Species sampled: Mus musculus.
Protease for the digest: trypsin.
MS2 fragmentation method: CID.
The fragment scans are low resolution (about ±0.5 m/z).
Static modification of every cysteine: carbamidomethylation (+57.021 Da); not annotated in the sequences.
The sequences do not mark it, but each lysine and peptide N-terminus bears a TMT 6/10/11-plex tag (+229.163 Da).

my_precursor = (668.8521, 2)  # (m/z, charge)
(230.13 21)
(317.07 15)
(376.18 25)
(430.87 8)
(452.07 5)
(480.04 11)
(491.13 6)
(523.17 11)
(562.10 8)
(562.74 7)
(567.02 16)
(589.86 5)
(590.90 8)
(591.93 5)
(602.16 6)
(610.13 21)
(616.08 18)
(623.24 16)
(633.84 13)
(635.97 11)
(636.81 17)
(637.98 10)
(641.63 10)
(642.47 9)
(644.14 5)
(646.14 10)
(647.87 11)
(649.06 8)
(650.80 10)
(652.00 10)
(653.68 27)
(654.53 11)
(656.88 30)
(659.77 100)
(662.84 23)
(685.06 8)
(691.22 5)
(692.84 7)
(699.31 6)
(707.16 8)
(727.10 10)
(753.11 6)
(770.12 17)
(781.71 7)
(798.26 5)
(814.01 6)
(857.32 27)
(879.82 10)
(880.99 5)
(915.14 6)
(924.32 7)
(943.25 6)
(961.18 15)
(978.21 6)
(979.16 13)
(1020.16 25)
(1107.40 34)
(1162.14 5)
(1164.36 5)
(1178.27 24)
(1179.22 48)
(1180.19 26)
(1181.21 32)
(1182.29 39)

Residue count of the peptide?
Residues: 7.

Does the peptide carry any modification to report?
No modifications to list.

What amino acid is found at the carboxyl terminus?
That is lysine (K).

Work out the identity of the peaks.
mz,ion
376.18,y1 +K
523.17,y2 +F
610.13,y3 +S
770.12,y4 +C
857.32,y5 +S
1020.16,y6 +Y
317.07,b1 +S
480.04,b2 +Y
567.02,b3 +S
727.10,b4 +C
814.01,b5 +S
961.18,b6 +F
753.11,y4-NH3
943.25,b6-H2O
452.07,a2
659.77,prec-H2O^2

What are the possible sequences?
SYSCSFK
Estimated confidence: 0.99
Other candidates: none in contention

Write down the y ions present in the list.
y1, y2, y3, y4, y5 and y6.

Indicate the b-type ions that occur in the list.
b1, b2, b3, b4, b5 and b6.